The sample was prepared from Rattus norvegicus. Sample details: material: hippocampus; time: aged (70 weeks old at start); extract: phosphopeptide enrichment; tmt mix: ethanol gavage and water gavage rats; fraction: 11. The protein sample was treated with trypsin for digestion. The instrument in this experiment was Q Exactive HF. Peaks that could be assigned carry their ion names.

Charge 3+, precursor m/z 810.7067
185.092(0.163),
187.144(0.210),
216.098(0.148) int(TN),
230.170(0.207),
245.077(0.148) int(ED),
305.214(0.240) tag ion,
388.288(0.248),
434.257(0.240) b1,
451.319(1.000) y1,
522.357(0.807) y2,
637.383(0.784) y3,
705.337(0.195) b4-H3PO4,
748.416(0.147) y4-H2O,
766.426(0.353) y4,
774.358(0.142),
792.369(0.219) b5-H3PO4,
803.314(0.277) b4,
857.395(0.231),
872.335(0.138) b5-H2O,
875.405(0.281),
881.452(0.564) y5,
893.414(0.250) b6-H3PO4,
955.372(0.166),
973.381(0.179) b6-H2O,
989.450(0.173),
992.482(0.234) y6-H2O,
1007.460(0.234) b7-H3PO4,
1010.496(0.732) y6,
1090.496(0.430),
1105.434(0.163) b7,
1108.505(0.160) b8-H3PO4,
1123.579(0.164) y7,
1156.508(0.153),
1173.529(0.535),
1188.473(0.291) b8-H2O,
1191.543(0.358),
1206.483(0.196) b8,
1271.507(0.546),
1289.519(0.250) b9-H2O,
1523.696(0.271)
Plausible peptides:
1. (+304.21)-ES(+79.97)SDSTNTTIEDEDAK(+304.21): low
2. (+304.21)-ESS(+79.97)DSTNTTIEDEDAK(+304.21): low
Source protein: Calcium/calmodulin-dependent protein kinase type II subunit beta (Camk2b, P08413) | Position in protein: 393-408 | Organism: Rattus norvegicus | Measured neutral mass: 2429.098 Da